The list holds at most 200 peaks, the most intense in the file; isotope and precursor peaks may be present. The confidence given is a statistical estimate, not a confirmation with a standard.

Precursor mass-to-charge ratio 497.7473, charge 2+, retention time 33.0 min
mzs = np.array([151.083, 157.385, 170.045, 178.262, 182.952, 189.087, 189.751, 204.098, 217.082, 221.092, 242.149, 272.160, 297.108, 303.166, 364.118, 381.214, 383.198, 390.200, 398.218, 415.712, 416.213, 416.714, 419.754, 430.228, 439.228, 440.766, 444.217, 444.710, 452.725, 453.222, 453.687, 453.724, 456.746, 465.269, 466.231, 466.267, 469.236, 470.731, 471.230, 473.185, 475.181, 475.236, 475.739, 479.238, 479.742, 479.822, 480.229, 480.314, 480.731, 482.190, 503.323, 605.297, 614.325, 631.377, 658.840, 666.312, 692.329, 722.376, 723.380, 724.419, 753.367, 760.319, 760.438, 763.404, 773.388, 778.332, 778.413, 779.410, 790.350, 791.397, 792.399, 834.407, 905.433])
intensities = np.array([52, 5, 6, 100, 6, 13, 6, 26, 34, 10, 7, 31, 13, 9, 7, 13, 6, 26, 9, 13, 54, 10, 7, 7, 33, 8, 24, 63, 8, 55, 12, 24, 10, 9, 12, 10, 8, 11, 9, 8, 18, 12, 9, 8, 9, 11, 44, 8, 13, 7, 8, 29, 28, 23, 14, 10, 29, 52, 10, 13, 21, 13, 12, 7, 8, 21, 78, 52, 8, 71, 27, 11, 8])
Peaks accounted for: 189.09 a2, 204.10 y2, 217.08 b2, 303.17 y3, 364.12 b3, 390.20 y4, 444.22 b8-H2O++, 444.71 b8-NH3++, 453.22 b8++, 453.72 b8++ 13C, 475.18 b4-NH3, 605.30 b5, 631.38 y6, 692.33 b6, 763.40 a7, 773.39 b7-H2O, 778.41 y7, 779.41 y7 13C, 791.40 b7, 792.40 b7 13C, 905.43 b8
Proposed sequence: SEM[Oxidation]KLSVNA - 99%
Theoretical neutral mass: 993.4801 Da; Error: -0.0 ppm; Explained intensity: 43%; Bond coverage: 6 of 8; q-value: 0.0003; Species: Homo sapiens; Precursor neutral mass: 993.480 Da

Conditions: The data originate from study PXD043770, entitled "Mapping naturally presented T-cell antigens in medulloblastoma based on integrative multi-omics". Sample organism: Homo sapiens. Sample conditions: material: brain tumor tissue; clinical group: medulloblastoma; extract: HLA class I immunoprecipitation (W6/32). No enzymatic digestion preceded the measurement of these peptides. Setup: Orbitrap Fusion Lumos, CID.